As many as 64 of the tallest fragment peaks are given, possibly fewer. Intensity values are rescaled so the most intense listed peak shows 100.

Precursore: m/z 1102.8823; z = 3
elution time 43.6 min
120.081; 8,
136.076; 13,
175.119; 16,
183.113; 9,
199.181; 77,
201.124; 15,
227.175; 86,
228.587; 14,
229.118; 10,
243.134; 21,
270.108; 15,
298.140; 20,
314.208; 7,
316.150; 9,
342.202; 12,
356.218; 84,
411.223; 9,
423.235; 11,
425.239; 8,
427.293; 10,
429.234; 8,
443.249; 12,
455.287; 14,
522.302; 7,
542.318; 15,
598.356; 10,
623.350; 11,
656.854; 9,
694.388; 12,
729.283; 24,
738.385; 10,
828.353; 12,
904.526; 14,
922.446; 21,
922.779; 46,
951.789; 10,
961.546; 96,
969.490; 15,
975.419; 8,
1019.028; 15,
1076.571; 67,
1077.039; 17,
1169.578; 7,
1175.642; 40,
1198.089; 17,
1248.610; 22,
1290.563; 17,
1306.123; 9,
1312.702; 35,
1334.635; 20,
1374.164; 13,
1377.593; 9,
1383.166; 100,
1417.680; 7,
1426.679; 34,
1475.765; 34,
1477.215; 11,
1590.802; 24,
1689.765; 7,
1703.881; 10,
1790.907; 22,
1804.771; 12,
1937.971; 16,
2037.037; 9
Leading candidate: LLEVSPGDTGWDVFSLDYHVDGPIATVFTR
Match probability: 99%
Next best: none
Mods: none
Elemental formula: C152H224N36O47
Theoretical neutral mass: 3305.6245 Da
Precursor error: +0.2 ppm
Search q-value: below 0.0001
Protein match: Gamma-tubulin complex component 3 (TUBGCP3, Q96CW5)
Organism: Homo sapiens
Annotated peaks:
1383.166: y25 2+
961.546: y9
227.175: b2
356.218: b3
199.181: a2
1076.571: y10
1175.642: y11
1312.702: y12
1426.679: y26 2+
1475.765: y13
1590.802: y14
1248.610: y22 2+
1790.907: y16
243.134: internal LE
1334.635: y24 2+
298.140: internal EVS-H2O
1198.089: y21 2+
1937.971: y17
175.119: y1
201.124: internal SL
270.108: internal PGD
542.318: b5
1019.028: y18 2+
969.490: b10
904.526: y8
455.287: b4
1374.164: y25-H2O 2+
136.076: Y immonium
694.388: y6
342.202: internal LEV
423.235: y3
623.350: y5
738.385: y13 2+
1703.881: y15
427.293: a4
229.118: internal EV
656.854: y12 2+
183.113: internal SL-H2O
1306.123: y23 2+
2037.037: y18
316.150: internal EVS
120.081: F immonium
429.234: internal LEVS
522.302: y4
1417.680: y26-H2O 2+
1169.578: y20 2+

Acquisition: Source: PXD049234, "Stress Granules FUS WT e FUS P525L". The sample under study is from Homo sapiens. The study characterises the protein content of stress granules in a neural human cell model carrying wild-type FUS or the ALS-linked FUS P525L mutant. Stress granules induced by arsenite were immunoprecipitated through GFP-tagged G3BP1, with beads-only controls, in triplicate. Digest: trypsin. Acquisition details: instrument Orbitrap Exploris 480, fragmentation HCD.